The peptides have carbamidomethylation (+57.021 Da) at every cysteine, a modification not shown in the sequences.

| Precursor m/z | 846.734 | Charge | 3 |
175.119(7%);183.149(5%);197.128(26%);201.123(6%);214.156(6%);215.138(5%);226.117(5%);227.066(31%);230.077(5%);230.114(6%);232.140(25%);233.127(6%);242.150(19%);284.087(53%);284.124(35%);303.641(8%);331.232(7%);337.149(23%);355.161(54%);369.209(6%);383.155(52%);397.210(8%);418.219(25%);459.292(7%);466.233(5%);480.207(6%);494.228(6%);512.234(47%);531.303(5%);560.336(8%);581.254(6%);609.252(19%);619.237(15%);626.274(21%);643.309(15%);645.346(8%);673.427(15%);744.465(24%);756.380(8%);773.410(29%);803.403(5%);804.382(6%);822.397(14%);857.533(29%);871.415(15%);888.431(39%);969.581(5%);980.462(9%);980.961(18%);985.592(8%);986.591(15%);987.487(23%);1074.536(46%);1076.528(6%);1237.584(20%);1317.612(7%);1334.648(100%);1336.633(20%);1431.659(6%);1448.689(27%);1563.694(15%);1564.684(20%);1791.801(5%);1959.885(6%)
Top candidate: EN[-17.0265]GVPVPADLDNPYSVDQNLWGR
Probability correct: 70%
Competing matches: anything else - 30%
Precursor neutral mass: 2537.180 Da
Peak assignments: 175.119 -> y1, 197.128 -> int VP, 227.066 -> b2, 230.077 -> int DN, 232.140 -> y2, 284.087 -> b3, 284.124 -> int PAD, 355.161 -> a4, 383.155 -> b4, 397.210 -> int PADL, 418.219 -> y3, 480.207 -> b5, 512.234 -> int PADLD, 531.303 -> y4, 626.274 -> int PADLDN, 645.346 -> y5, 756.380 -> y6-NH3, 773.410 -> y6, 888.431 -> y7, 980.462 -> y17^2, 980.961 -> y17^2+i, 1074.536 -> y9, 1237.584 -> y10, 1317.612 -> y11-NH3, 1334.648 -> y11, 1431.659 -> y12-NH3, 1448.689 -> y12

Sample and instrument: The sample was sourced from Streptococcus mutans serotype C. The sample: material: cytoplasmic membrane; medium: Terleckyj defined medium; genotype: srtA deletion. Protease used: trypsin. MS instrument: Q Exactive HF.